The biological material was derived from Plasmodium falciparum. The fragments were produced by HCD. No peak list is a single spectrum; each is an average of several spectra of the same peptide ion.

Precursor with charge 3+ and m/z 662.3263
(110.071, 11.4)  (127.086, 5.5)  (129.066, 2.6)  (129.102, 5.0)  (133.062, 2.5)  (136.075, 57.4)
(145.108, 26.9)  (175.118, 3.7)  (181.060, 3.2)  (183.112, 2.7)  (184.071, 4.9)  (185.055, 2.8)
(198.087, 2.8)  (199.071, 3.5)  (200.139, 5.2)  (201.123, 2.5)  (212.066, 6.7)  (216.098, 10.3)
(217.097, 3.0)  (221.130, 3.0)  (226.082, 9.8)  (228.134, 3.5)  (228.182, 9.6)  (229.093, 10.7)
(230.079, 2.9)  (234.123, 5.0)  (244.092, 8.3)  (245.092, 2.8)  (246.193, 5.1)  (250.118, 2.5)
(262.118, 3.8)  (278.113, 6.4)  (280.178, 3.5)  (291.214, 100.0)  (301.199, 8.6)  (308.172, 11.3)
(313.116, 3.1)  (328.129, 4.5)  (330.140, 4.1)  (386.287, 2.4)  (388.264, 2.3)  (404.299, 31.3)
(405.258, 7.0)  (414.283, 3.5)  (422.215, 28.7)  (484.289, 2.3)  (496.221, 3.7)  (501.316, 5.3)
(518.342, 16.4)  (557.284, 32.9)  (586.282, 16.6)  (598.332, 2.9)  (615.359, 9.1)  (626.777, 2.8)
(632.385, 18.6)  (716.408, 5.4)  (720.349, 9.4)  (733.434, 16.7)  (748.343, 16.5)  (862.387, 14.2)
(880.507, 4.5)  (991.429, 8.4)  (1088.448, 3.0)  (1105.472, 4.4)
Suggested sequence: (itraq4)-YNYYNENFTNNIK(itraq4) 0.99
Mods: an iTRAQ 4-plex tag on the N-terminus and an iTRAQ 4-plex tag on K13 | Elemental formula: C85[13C]6H129N21[15N]2O27 | Calculated monoisotopic mass: 1983.9570 Da
Peak annotations:
(110.071, 11.4)[?]  (127.086, 5.5)[?]  (129.066, 2.6)[?]  (129.102, 5.0)[?]  (133.062, 2.5)[?]  (136.075, 57.4)[Y immonium]
(145.108, 26.9)[whole tag]  (175.118, 3.7)[?]  (181.060, 3.2)[?]  (183.112, 2.7)[?]  (184.071, 4.9)[?]  (185.055, 2.8)[?]
(198.087, 2.8)[int. TN-H2O]  (199.071, 3.5)[?]  (200.139, 5.2)[int. NI-CO]  (201.123, 2.5)[?]  (212.066, 6.7)[?]  (216.098, 10.3)[int. TN]
(217.097, 3.0)[int. TN 13C]  (221.130, 3.0)[?]  (226.082, 9.8)[int. NE-H2O]  (228.134, 3.5)[int. NI]  (228.182, 9.6)[?]  (229.093, 10.7)[int. NN]
(230.079, 2.9)[?]  (234.123, 5.0)[int. NF-CO]  (244.092, 8.3)[int. NE]  (245.092, 2.8)[int. NE 13C]  (246.193, 5.1)[?]  (250.118, 2.5)[int. NY-CO]
(262.118, 3.8)[int. NF]  (278.113, 6.4)[int. NY]  (280.178, 3.5)[a1+]  (291.214, 100.0)[y1+]  (301.199, 8.6)[?]  (308.172, 11.3)[b1+]
(313.116, 3.1)[?]  (328.129, 4.5)[?]  (330.140, 4.1)[int. TNN]  (386.287, 2.4)[y2-H2O+]  (388.264, 2.3)[?]  (404.299, 31.3)[y2+]
(405.258, 7.0)[?]  (414.283, 3.5)[?]  (422.215, 28.7)[b2+]  (484.289, 2.3)[?]  (496.221, 3.7)[?]  (501.316, 5.3)[y3-NH3+]
(518.342, 16.4)[y3+]  (557.284, 32.9)[a3+]  (586.282, 16.6)[?]  (598.332, 2.9)[?]  (615.359, 9.1)[y4-NH3+]  (626.777, 2.8)[?]
(632.385, 18.6)[y4+]  (716.408, 5.4)[y5-NH3+]  (720.349, 9.4)[a4+]  (733.434, 16.7)[y5+]  (748.343, 16.5)[b4+]  (862.387, 14.2)[b5+]
(880.507, 4.5)[y6+]  (991.429, 8.4)[b6+]  (1088.448, 3.0)[b7-NH3+]  (1105.472, 4.4)[b7+]